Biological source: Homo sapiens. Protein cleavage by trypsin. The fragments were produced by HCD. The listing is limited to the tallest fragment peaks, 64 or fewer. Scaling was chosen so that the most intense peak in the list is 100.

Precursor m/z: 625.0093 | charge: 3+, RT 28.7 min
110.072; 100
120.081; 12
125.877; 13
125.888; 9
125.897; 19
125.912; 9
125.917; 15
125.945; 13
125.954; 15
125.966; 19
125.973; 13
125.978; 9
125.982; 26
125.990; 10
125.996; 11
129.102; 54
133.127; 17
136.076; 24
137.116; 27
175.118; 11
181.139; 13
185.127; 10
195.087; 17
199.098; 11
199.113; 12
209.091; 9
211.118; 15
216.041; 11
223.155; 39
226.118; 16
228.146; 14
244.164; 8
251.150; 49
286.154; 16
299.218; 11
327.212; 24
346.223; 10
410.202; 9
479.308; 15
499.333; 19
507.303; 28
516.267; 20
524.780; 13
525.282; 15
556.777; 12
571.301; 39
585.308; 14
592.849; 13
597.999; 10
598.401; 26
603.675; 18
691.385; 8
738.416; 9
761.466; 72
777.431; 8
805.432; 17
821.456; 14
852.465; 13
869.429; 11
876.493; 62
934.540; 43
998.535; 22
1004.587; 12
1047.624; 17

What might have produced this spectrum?
ARVPM[+15.9949]PSNKDYVVRPK
ID confidence: secure

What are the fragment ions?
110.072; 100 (?)
120.081; 12 (?)
125.877; 13 (?)
125.888; 9 (?)
125.897; 19 (?)
125.912; 9 (?)
125.917; 15 (?)
125.945; 13 (?)
125.954; 15 (?)
125.966; 19 (?)
125.973; 13 (?)
125.978; 9 (?)
125.982; 26 (?)
125.990; 10 (?)
125.996; 11 (?)
129.102; 54 (y1-H2O)
133.127; 17 (?)
136.076; 24 (imm(Y))
137.116; 27 (?)
175.118; 11 (?)
181.139; 13 (?)
185.127; 10 (?)
195.087; 17 (?)
199.098; 11 (?)
199.113; 12 (?)
209.091; 9 (?)
211.118; 15 (b2-NH3)
216.041; 11 (?)
223.155; 39 (?)
226.118; 16 (?)
228.146; 14 (b2)
244.164; 8 (y2)
251.150; 49 (?)
286.154; 16 (b5^2)
299.218; 11 (a3)
327.212; 24 (b3)
346.223; 10 (?)
410.202; 9 (?)
479.308; 15 (?)
499.333; 19 (y4)
507.303; 28 (b5-CH4SO)
516.267; 20 (?)
524.780; 13 (?)
525.282; 15 (?)
556.777; 12 (b10^2)
571.301; 39 (b5)
585.308; 14 (?)
592.849; 13 (?)
597.999; 10 (?)
598.401; 26 (y5)
603.675; 18 (precursor-CH4SO^3)
691.385; 8 (b7-CH4SO)
738.416; 9 (?)
761.466; 72 (y6)
777.431; 8 (?)
805.432; 17 (b8-CH4SO)
821.456; 14 (?)
852.465; 13 (?)
869.429; 11 (b8)
876.493; 62 (y7)
934.540; 43 (?)
998.535; 22 (?)
1004.587; 12 (y8)
1047.624; 17 (?)

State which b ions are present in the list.
b2, b3, b5, b8 and b10.